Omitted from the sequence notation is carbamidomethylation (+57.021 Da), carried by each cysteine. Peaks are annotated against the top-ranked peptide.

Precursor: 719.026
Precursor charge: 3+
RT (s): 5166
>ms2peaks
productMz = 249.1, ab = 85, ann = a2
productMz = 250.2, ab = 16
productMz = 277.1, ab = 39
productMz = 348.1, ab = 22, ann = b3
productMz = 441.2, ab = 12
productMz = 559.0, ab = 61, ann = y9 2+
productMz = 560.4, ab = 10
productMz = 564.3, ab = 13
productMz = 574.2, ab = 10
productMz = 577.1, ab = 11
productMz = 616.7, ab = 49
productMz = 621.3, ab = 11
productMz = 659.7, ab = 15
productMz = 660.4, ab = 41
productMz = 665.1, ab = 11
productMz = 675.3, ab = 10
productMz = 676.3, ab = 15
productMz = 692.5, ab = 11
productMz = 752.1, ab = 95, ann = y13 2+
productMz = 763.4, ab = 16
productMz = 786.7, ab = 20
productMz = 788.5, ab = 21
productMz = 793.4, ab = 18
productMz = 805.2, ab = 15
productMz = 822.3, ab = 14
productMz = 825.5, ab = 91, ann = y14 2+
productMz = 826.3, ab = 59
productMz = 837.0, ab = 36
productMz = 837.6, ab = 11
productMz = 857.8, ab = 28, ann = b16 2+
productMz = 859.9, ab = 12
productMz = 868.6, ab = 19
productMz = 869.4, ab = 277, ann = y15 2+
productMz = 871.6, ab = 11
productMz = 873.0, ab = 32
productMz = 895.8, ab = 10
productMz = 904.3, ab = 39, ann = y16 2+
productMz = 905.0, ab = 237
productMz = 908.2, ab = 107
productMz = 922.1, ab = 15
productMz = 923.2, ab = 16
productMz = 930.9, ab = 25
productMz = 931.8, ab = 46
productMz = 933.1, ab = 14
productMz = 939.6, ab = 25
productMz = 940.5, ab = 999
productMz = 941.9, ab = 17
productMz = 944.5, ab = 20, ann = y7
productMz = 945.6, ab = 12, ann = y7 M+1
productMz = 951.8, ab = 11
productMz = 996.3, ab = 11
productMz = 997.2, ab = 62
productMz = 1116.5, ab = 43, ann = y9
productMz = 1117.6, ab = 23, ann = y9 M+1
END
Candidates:
#1 YLAASFALSN(deam)GDRPHLM(ox)KF, probability 95%
Formula: C98H147N25O28S | Calculated mass: 2154.0568 Da | Matched intensity: 27% | Cleavages seen: 7 of 18 | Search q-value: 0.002 | Protein match: Large ribosomal subunit protein eL6 (rpl6, P79071) | Position in protein: 177-195 | Taxon: Schizosaccharomyces pombe | Observed mass: 2154.056 Da | Order taken from the database: Y1-A3, A7-N10, G11-D12, R13-L16, M17-F19

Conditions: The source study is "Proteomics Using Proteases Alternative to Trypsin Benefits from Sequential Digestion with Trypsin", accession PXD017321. organism=Schizosaccharomyces pombe OY26. Sample details: strain: oy26; material: whole cell lysate; extract: in-gel digest with GluC. Peptides were produced with Glu-C as the protease. Acquisition details: instrument LTQ Orbitrap Elite, fragmentation CID. MS2 resolution: low (0.5 m/z tolerance).